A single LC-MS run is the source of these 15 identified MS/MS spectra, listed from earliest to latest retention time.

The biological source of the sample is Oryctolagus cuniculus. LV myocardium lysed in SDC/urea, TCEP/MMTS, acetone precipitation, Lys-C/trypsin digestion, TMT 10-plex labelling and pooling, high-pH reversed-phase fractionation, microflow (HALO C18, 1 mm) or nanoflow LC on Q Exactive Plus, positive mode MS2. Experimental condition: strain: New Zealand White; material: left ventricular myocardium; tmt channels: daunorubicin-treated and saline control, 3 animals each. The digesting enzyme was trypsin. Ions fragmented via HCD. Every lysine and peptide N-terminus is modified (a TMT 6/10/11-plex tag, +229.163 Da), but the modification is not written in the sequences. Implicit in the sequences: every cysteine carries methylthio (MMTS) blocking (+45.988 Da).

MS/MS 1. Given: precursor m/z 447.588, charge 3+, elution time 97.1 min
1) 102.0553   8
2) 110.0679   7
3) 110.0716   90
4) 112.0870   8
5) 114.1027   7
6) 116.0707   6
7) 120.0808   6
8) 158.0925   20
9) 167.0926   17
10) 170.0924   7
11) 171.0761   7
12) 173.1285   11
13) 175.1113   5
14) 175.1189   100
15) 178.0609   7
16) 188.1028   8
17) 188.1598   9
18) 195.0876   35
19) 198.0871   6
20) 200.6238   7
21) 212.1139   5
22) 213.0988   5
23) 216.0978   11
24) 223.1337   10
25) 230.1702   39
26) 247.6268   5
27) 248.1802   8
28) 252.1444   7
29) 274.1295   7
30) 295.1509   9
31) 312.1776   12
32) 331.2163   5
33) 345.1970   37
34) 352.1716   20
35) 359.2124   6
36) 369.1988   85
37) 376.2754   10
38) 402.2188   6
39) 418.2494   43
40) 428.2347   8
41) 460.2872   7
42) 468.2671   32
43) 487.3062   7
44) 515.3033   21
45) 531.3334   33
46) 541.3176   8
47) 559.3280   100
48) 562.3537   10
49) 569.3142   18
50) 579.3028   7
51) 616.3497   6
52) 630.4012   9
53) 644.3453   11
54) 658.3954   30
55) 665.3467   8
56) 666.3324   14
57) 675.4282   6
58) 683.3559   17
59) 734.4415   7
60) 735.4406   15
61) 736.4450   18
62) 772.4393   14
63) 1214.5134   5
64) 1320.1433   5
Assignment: DTLVNTVGHR [near certain, 99%]
Peak identities: 559.33 -> b3, 175.12 -> y1, 110.07 -> imm H, 369.20 -> y3, 418.25 -> a2, 230.17 -> cleaved tag, 345.20 -> b1, 195.09 -> GH internal, 531.33 -> a3, 468.27 -> y4, 658.40 -> b4, 158.09 -> y1-NH3, 352.17 -> y3-NH3, 569.31 -> y5, 683.36 -> y6, 167.09 -> GH-CO internal, 772.44 -> b5, 666.33 -> y6-NH3, 312.18 -> y2, 216.10 -> NT internal, 630.40 -> a4, 295.15 -> y2-NH3, 428.23 -> b2-H2O, 665.35 -> y6-H2O, 541.32 -> b3-H2O, 188.10 -> NT-CO internal, 112.09 -> imm R-NH3, 198.09 -> NT-H2O internal

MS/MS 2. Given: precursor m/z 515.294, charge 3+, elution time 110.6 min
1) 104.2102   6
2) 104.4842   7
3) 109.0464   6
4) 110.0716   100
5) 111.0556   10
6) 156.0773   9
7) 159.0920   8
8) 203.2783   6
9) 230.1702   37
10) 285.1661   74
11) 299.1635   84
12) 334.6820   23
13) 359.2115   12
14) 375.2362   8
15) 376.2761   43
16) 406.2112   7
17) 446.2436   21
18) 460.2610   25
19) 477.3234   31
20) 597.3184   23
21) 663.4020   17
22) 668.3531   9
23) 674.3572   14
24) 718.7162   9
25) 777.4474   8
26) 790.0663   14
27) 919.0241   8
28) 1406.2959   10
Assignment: ETHAVNWTK [near certain, 99%]
Peak identities: 110.07 -> imm H, 299.16 -> b3++, 376.28 -> y1, 230.17 -> cleaved tag, 477.32 -> y2, 460.26 -> b2, 597.32 -> b3, 334.68 -> b4++, 663.40 -> y3, 359.21 -> b1, 668.35 -> b4, 159.09 -> imm W, 777.45 -> y4

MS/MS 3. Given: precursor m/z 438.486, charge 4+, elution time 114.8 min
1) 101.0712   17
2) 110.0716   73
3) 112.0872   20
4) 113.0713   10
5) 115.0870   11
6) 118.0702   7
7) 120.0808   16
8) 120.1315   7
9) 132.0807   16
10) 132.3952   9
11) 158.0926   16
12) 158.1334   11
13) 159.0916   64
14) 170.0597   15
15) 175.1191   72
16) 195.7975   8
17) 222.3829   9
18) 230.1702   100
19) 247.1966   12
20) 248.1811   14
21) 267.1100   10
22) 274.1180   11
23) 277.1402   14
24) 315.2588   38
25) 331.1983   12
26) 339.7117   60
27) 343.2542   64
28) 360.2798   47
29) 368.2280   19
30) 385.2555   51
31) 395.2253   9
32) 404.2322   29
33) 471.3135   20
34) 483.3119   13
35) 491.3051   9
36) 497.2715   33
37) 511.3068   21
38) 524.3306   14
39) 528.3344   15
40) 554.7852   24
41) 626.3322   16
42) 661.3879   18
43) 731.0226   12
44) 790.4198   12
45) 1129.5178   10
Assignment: IQGDDWEHRPLR [near certain, 99%]
Peak identities: 230.17 -> cleaved tag, 110.07 -> imm H, 175.12 -> y1, 159.09 -> imm W, 343.25 -> b1, 339.71 -> y5++, 385.26 -> y3, 315.26 -> a1, 497.27 -> y7++, 404.23 -> y6++, 554.79 -> y8++, 511.31 -> b3-NH3, 471.31 -> b2, 112.09 -> imm R-NH3, 368.23 -> y3-NH3, 661.39 -> y5-NH3, 101.07 -> imm Q, 626.33 -> b4-NH3, 158.09 -> y1-NH3, 528.33 -> b3, 524.33 -> y4-NH3, 331.20 -> y5-NH3++, 267.11 -> EH internal, 395.23 -> y6-H2O++

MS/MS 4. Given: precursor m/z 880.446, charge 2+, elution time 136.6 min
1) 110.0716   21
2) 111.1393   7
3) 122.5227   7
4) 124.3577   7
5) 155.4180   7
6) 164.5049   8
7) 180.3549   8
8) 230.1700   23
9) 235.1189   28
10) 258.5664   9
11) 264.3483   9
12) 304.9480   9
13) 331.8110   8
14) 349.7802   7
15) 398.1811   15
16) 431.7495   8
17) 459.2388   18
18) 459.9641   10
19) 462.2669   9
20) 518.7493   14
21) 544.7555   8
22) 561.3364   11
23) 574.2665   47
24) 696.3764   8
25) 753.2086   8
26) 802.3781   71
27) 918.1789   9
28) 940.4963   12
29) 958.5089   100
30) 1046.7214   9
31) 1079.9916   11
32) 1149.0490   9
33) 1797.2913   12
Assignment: GGDDLDPHYVLSSR [very likely, 90%]
Peak identities: 958.51 -> y8, 802.38 -> b6, 574.27 -> b4, 235.12 -> PH internal, 230.17 -> cleaved tag, 110.07 -> imm H, 459.24 -> b3, 398.18 -> PHY internal, 518.75 -> b8++, 940.50 -> y8-H2O, 561.34 -> y5, 462.27 -> y4

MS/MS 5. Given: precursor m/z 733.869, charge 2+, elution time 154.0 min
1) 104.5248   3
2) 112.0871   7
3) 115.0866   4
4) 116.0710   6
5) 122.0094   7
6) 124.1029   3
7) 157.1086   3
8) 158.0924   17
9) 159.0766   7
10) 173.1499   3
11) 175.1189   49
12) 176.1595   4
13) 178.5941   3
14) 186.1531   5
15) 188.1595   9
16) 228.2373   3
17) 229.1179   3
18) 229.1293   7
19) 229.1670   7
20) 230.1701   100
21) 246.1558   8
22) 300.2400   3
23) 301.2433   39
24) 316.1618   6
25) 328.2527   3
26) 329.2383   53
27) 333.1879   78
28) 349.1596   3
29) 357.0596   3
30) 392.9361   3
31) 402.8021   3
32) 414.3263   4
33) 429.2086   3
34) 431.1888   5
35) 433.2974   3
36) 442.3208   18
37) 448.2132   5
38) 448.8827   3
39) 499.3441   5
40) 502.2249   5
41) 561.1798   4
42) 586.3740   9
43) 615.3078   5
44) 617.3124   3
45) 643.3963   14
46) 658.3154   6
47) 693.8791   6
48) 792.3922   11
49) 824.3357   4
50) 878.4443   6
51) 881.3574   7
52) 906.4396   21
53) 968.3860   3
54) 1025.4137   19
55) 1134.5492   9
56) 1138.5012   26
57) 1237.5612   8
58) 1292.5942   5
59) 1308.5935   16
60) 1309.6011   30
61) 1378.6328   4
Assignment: VIGSGCNLDSAR [near certain, 99%]
Peak identities: 230.17 -> cleaved tag, 333.19 -> y3, 329.24 -> b1, 175.12 -> y1, 301.24 -> a1, 1138.50 -> y11, 906.44 -> b7, 1025.41 -> y10, 442.32 -> b2, 158.09 -> y1-NH3, 643.40 -> b5, 792.39 -> b6, 586.37 -> b4, 1134.55 -> b9, 246.16 -> y2, 229.13 -> y2-NH3, 159.08 -> SA internal, 881.36 -> y8, 112.09 -> imm R-NH3, 316.16 -> y3-NH3, 658.32 -> y6-NH3, 878.44 -> a7, 431.19 -> y4-NH3, 499.34 -> b3, 448.21 -> y4, 824.34 -> y7, 414.33 -> a2, 968.39 -> y9, 229.12 -> LD internal, 157.11 -> y1-H2O

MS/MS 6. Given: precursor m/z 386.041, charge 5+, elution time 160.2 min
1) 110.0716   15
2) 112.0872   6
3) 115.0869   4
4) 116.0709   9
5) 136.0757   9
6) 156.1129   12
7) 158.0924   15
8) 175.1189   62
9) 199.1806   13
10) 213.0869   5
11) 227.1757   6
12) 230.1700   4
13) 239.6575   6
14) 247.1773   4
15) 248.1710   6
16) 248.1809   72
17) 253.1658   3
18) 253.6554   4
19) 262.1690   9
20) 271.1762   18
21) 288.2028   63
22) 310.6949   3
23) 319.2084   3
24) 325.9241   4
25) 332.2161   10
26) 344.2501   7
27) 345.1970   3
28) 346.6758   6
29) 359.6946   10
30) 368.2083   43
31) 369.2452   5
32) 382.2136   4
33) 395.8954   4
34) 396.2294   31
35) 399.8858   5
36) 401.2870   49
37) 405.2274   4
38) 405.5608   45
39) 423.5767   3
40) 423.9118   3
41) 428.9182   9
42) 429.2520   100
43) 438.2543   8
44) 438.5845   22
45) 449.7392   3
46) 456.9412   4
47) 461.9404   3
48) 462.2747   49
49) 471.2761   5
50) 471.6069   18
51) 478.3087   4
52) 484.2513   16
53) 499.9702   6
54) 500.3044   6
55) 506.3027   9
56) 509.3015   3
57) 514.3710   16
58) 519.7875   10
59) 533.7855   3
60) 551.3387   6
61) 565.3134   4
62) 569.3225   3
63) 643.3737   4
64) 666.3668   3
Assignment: LNERIIATSQGLLIR [very likely, 90%]
Peak identities: 288.20 -> y2, 175.12 -> y1, 401.29 -> y3, 271.18 -> y2-NH3, 514.37 -> y4, 158.09 -> y1-NH3, 112.09 -> imm R-NH3, 471.28 -> y9-NH3++, 230.17 -> cleaved tag, 569.32 -> b3-NH3

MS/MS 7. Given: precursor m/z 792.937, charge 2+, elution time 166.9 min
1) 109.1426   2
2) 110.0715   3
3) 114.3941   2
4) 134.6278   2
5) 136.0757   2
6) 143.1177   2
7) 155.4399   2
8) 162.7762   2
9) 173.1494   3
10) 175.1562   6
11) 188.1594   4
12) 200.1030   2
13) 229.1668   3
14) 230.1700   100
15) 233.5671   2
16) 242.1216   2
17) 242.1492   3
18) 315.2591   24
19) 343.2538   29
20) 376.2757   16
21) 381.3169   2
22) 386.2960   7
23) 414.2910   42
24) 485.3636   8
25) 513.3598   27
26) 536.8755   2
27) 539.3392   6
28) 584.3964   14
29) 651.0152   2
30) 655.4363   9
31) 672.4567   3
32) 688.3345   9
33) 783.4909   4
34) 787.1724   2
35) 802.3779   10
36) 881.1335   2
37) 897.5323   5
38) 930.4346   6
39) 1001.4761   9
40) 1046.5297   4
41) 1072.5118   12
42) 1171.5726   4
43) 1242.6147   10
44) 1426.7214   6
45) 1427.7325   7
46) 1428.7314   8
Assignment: IAVAAQNCYK [near certain, 99%]
Peak identities: 230.17 -> cleaved tag, 414.29 -> b2, 343.25 -> b1, 513.36 -> b3, 315.26 -> a1, 376.28 -> y1, 584.40 -> b4, 1072.51 -> y7, 802.38 -> y4, 1242.61 -> y9, 655.44 -> b5, 1001.48 -> y6, 688.33 -> y3, 485.36 -> a3, 386.30 -> a2, 930.43 -> y5, 539.34 -> y2, 897.53 -> b7, 1171.57 -> y8, 783.49 -> b6, 1046.53 -> b8, 242.15 -> AVA internal, 200.10 -> AQ internal, 136.08 -> imm Y

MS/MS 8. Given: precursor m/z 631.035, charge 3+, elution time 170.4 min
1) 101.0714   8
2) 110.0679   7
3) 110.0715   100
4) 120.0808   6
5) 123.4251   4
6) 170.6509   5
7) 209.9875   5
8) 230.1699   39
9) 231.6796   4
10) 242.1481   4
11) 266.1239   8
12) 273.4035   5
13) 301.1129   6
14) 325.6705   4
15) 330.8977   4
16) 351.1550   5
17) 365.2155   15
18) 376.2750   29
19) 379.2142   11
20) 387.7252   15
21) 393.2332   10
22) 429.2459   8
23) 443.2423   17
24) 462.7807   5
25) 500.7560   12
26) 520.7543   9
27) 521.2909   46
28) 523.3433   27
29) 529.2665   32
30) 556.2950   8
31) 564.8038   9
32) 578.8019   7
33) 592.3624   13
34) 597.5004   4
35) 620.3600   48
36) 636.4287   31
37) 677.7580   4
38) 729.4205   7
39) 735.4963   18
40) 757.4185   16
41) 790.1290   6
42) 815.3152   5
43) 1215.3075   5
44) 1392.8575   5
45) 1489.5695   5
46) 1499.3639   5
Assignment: YQVHQDGVVLFK [near certain, 99%]
Peak identities: 110.07 -> imm H, 620.36 -> b3, 521.29 -> b2, 230.17 -> cleaved tag, 529.27 -> b7++, 636.43 -> y3, 376.28 -> y1, 523.34 -> y2, 735.50 -> y4, 443.24 -> b5++, 757.42 -> b4, 592.36 -> a3, 500.76 -> b6++, 379.21 -> b4++, 393.23 -> b1, 520.75 -> b7-NH3++, 101.07 -> imm Q, 266.12 -> HQ internal, 578.80 -> b8++, 729.42 -> a4, 120.08 -> imm F, 301.11 -> QDG internal

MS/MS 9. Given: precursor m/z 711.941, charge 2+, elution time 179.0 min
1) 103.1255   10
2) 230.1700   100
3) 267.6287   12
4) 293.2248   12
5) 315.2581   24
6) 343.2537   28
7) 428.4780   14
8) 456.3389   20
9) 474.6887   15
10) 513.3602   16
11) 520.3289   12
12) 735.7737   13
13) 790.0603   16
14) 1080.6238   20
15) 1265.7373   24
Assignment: ILGYINSGK [near certain, 98%]
Peak identities: 230.17 -> cleaved tag, 343.25 -> b1, 315.26 -> a1, 1080.62 -> y8, 456.34 -> b2, 513.36 -> b3, 520.33 -> y3

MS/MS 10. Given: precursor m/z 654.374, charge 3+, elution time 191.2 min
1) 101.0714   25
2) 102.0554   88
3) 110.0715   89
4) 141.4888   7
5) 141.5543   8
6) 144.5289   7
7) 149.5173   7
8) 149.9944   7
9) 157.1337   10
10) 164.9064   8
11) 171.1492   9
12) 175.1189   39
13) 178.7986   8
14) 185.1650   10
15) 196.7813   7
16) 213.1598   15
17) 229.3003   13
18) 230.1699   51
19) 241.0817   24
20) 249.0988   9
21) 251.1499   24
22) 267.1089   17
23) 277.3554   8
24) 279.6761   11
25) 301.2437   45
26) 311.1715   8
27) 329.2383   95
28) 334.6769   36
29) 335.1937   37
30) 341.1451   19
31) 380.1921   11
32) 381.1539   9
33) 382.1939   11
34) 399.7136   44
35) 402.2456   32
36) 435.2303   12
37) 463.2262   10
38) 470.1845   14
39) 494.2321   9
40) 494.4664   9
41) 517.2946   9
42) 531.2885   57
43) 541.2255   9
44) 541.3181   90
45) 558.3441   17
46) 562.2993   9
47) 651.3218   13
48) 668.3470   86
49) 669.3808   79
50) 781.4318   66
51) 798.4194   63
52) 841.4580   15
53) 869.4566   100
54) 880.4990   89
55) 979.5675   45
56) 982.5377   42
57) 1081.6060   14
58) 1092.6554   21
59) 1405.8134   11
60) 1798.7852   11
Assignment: VPDQEALVVLHENIR [near certain, 99%]
Peak identities: 869.46 -> b6, 329.24 -> b1, 541.32 -> b3, 880.50 -> y7, 110.07 -> imm H, 102.06 -> imm E, 668.35 -> y5, 669.38 -> b4, 781.43 -> y6, 798.42 -> b5, 531.29 -> y4, 230.17 -> cleaved tag, 301.24 -> a1, 979.57 -> y8, 982.54 -> b7, 175.12 -> y1, 334.68 -> y5++, 402.25 -> y3, 101.07 -> imm Q, 251.15 -> LH internal, 1092.66 -> y9, 341.15 -> PDQ internal, 267.11 -> HE internal, 841.46 -> a6, 213.16 -> LV internal, 470.18 -> PDQE internal, 1081.61 -> b8, 651.32 -> y5-NH3, 380.19 -> LHE internal, 185.17 -> LV-CO internal, 541.23 -> PDQEA internal, 494.23 -> LHEN internal, 249.10 -> HE-H2O internal, 381.15 -> HEN internal

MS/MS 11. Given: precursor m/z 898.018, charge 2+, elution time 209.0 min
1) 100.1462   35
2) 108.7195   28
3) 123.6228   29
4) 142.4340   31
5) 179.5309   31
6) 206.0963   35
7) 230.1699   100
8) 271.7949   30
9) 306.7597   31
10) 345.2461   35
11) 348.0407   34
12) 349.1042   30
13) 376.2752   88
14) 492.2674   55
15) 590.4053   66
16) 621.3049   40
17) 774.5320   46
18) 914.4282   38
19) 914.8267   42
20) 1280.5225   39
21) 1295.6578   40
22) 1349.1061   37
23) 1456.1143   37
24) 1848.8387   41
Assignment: FDEVTAEAITLK [very likely, 90%]
Peak identities: 230.17 -> cleaved tag, 376.28 -> y1, 590.41 -> y3, 492.27 -> b2, 774.53 -> y5, 621.30 -> b3

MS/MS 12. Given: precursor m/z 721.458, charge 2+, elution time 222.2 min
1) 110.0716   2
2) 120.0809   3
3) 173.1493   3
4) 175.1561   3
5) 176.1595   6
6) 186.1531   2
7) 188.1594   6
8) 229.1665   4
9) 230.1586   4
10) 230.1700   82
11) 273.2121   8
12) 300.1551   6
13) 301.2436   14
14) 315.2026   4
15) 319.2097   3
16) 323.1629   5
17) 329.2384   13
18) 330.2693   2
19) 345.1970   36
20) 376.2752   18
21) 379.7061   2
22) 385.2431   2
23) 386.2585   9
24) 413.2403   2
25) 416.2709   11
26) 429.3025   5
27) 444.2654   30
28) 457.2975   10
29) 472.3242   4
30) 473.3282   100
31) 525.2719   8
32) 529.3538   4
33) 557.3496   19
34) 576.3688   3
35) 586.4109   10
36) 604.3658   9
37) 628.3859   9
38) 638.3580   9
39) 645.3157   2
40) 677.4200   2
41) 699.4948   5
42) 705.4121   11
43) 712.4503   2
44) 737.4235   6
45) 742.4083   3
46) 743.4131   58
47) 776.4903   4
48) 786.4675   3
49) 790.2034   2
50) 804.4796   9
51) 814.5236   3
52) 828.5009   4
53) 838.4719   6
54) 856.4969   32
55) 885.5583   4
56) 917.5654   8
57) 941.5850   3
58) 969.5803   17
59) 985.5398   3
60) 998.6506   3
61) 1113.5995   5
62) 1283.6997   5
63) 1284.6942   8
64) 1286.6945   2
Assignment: DVLADLIPK [near certain, 99%]
Peak identities: 473.33 -> y2, 230.17 -> cleaved tag, 743.41 -> b5, 345.20 -> b1, 856.50 -> b6, 444.27 -> b2, 557.35 -> b3, 376.28 -> y1, 969.58 -> b7, 416.27 -> a2, 586.41 -> y3, 628.39 -> b4, 300.16 -> LAD internal, 699.49 -> y4, 529.35 -> a3, 885.56 -> y6, 828.50 -> a6, 814.52 -> y5, 941.59 -> a7, 998.65 -> y7, 712.45 -> p-H2O++, 413.24 -> LADL internal
Apparently also in the isolation window: VGAFTVICK/2 at m/z 721.42, with 386.26 -> b2, 457.30 -> b3, 525.27 -> y2, 604.37 -> b4, 638.36 -> y3, 705.41 -> b5, 737.42 -> y4, 804.48 -> b6, 838.47 -> y5, 917.57 -> b7, 985.54 -> y6, 1113.60 -> y8

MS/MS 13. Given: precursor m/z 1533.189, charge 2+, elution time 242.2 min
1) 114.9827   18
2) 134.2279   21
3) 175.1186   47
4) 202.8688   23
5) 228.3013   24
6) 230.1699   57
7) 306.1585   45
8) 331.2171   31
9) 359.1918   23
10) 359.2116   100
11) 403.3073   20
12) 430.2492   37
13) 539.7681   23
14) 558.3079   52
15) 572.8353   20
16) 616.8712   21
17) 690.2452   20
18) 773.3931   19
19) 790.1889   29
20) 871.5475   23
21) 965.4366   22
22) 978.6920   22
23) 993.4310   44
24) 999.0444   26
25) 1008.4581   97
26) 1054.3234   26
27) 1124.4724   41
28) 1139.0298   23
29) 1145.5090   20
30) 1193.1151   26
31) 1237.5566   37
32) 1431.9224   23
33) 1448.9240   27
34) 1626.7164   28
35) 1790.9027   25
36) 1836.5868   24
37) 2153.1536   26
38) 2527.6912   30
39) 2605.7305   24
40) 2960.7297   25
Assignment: EAQNTCAMLTTFNEIDMSNIQEMR [very likely, 90%]
Peak identities: 359.21 -> b1, 1008.46 -> y8, 230.17 -> cleaved tag, 558.31 -> b3, 175.12 -> y1, 306.16 -> y2, 993.43 -> b7, 1124.47 -> b8, 1237.56 -> b9, 430.25 -> b2, 331.22 -> a1, 1626.72 -> y13, 965.44 -> a7, 773.39 -> b5

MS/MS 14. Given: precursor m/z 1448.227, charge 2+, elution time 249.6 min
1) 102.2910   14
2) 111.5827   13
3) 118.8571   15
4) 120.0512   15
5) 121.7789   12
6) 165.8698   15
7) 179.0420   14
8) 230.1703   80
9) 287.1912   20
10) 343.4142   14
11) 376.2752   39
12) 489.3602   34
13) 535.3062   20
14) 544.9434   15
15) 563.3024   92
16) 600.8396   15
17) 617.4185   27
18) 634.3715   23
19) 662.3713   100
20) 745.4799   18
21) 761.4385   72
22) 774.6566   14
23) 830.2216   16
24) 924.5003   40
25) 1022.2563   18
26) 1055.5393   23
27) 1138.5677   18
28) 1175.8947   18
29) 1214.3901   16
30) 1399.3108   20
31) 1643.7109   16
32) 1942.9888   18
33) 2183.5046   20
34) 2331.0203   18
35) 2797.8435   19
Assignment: GFEVVYMTEPIDEYCVQQLK [near certain, 99%]
Peak identities: 662.37 -> b4, 563.30 -> b3, 230.17 -> cleaved tag, 761.44 -> b5, 924.50 -> b6, 376.28 -> y1, 489.36 -> y2, 617.42 -> y3, 1055.54 -> b7, 634.37 -> a4, 535.31 -> a3, 287.19 -> b1, 745.48 -> y4

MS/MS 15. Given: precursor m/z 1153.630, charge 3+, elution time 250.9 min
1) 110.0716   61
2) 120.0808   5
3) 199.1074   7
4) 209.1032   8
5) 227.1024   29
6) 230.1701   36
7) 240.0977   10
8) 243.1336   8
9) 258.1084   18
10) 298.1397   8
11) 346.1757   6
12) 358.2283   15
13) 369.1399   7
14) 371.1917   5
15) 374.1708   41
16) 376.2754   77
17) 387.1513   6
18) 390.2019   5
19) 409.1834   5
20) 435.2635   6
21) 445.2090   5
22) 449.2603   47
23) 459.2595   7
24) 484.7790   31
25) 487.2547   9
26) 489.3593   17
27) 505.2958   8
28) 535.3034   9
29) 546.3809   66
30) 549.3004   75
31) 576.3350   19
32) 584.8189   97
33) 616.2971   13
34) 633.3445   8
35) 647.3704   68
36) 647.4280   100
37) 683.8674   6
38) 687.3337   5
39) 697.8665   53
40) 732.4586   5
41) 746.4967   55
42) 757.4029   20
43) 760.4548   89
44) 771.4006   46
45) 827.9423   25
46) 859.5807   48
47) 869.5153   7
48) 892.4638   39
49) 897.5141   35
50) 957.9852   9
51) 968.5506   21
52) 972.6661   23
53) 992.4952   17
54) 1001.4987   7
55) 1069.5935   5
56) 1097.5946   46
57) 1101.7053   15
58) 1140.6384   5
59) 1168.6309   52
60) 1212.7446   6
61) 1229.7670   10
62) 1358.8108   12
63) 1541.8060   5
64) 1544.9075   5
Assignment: QFAAIHAEAPEFIEMSVEQEILVTGIK [near certain, 99%]
Peak identities: 647.43 -> y4, 584.82 -> b9++, 760.45 -> b5, 376.28 -> y1, 549.30 -> b8++, 647.37 -> b4, 546.38 -> y3, 110.07 -> imm H, 746.50 -> y5, 697.87 -> b11++, 1168.63 -> b9, 859.58 -> y6, 449.26 -> b6++, 771.40 -> b12++, 1097.59 -> b8, 374.17 -> PEF internal, 892.46 -> b14++, 230.17 -> cleaved tag, 897.51 -> b6, 484.78 -> b7++, 227.10 -> PE internal, 827.94 -> b13++, 972.67 -> y7, 968.55 -> b7, 576.34 -> b3, 258.11 -> EQ internal, 489.36 -> y2, 992.50 -> b16-H2O++, 358.23 -> b1, 1101.71 -> y8, 616.30 -> PEFIE internal, 1358.81 -> y10, 240.10 -> EQ-H2O internal, 1229.77 -> y9, 487.25 -> PEFI internal, 957.99 -> b15++, 505.30 -> b2, 633.34 -> b10++, 298.14 -> EAP internal, 209.10 -> HA internal, 243.13 -> IE internal, 1001.50 -> b16++, 369.14 -> EQE-H2O internal, 199.11 -> PE-CO internal, 869.52 -> a6, 387.15 -> EQE internal, 1212.74 -> y9-NH3, 371.19 -> QEI internal, 732.46 -> a5, 390.20 -> EFI internal, 1544.91 -> y12, 1069.59 -> a8, 1140.64 -> a9, 409.18 -> HAEA internal, 120.08 -> imm F, 1541.81 -> b12, 445.21 -> APEF internal